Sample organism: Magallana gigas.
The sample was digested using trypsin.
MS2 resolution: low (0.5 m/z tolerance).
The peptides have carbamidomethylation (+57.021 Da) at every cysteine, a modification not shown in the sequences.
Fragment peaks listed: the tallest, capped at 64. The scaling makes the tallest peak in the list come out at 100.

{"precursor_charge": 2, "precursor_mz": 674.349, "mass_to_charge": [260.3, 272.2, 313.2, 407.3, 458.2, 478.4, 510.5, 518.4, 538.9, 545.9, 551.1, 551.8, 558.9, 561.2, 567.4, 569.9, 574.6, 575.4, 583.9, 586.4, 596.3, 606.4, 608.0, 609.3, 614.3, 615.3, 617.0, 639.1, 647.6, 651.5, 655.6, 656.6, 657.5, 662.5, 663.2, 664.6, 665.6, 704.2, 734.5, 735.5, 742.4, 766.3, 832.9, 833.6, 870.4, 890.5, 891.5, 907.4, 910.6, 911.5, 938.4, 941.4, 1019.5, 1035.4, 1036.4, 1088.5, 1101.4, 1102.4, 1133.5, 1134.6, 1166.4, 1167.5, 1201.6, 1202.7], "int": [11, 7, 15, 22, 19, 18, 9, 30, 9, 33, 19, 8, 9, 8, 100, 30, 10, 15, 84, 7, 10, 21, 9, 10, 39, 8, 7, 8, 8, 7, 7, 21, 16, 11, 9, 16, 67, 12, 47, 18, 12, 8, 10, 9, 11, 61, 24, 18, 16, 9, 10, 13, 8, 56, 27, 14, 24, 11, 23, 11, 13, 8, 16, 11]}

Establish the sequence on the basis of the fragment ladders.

Neutral mass 1346.683 Da (precursor m/z 674.349, 2+).

y-ion series, C-terminus onward, starting at 19.018 (water plus a proton):
y2 260.3: +241.3 = possibly K/Q + L/I
y3 407.3: +147.0 = F
y4 478.4: +71.1 = A
y5 606.4: +128.0 = K/Q
y6 734.5: +128.1 = K/Q
y7 833.6: +99.1 = V
y8 890.5: +56.9 = G
y9 1019.5: +129.0 = E
y? 1133.5: +114.0 = a mass that would fit N, or G + G
How far from the last y ion to MH+? 214.2 = possibly D + V, or L/I + T

From the N-terminus, the b series, with one proton (1.007) as its origin:
b? 272.2: +271.2 = possibly D + R
b? 458.2: +186.0 = possibly W, or A + D, or E + G, or S + V
b? 614.3: +156.1 = possibly R, or G + V
b? 742.4: +128.1 = K/Q
b? 870.4: +128.0 = K/Q
b? 941.4: +71.0 = A
b? 1088.5: +147.1 = F
b? 1201.6: +113.1 = L/I
The whole peptide (MH+ - H2O) lies 128.1 above the last b ion, matching K/Q

The complement of y 1133.5 lies 57.0 from b 272.2: G
The complement of y 1019.5 lies 57.0 from b 272.2: G

That gives <214.2>GGEGV(K/Q)(K/Q)AFL(K/Q); these steps do not settle the rest. Read L as L or I.

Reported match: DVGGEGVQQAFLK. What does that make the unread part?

214.2 Da is DV, whose residues add up to 214.095.
The peptide's calculated mass is 1346.683 Da.

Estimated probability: 99%
Ions assigned: 260.3 y2+ | 407.3 y3+ | 478.4 y4+ | 606.4 y5+ | 734.5 y6+ | 833.6 y7+ | 890.5 y8+ | 1019.5 y9+ | 510.5 y9++ | 538.9 y10++ | 1133.5 y11+ | 567.4 y11++ | 617.0 y12++ | 272.2 b3+ | 458.2 b5+ | 614.3 b7+ | 742.4 b8+ | 870.4 b9+ | 941.4 b10+ | 1088.5 b11+ | 1201.6 b12+ | 596.3 b7-H2O+ | 586.4 a7+ | 665.6 prec-H2O++ | 615.3 b7+ 13C | 735.5 y6+ 13C | 891.5 y8+ 13C | 1134.6 y11+ 13C | 1202.7 b12+ 13C